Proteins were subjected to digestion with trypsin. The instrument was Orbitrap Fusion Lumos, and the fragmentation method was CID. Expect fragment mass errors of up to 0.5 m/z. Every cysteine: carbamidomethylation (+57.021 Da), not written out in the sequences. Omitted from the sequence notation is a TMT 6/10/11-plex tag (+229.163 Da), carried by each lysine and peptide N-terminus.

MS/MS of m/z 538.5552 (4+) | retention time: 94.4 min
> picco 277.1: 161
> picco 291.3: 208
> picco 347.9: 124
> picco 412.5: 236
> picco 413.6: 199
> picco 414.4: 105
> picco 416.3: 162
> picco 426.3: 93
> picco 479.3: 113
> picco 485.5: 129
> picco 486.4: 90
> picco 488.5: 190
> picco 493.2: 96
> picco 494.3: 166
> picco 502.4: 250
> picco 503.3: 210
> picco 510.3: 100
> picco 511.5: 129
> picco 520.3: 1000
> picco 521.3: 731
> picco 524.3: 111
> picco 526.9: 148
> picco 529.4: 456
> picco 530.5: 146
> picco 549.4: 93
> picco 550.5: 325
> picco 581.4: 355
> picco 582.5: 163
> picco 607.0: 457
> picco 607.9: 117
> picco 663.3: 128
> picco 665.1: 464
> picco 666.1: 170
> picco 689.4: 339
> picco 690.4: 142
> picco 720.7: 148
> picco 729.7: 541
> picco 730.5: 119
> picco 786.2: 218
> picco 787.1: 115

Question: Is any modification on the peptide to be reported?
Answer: Negative.

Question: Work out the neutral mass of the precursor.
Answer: In daltons, 2150.192, from (m/z − 1.00728) × 4.

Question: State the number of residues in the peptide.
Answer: Length: 15 residues.

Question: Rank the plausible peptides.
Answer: {"LTHLEFELLHCLLQR": "99%"}

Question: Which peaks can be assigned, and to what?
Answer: b_3(2+) 291.3 | b_4(2+) 347.9 | b_5(2+) 412.5 | y_3 416.3 | b_2-18 426.3 | y_4-18 511.5 | y_8(2+) 526.9 | y_4 529.4 | y_4 M+1 530.5 | b_7(2+) 550.5 | b_3 581.4 | b_3 M+1 582.5 | b_8(2+) 607.0 | y_10(2+) 665.1 | y_5 689.4 | y_5 M+1 690.4 | y_11(2+) 729.7 | y_12(2+) 786.2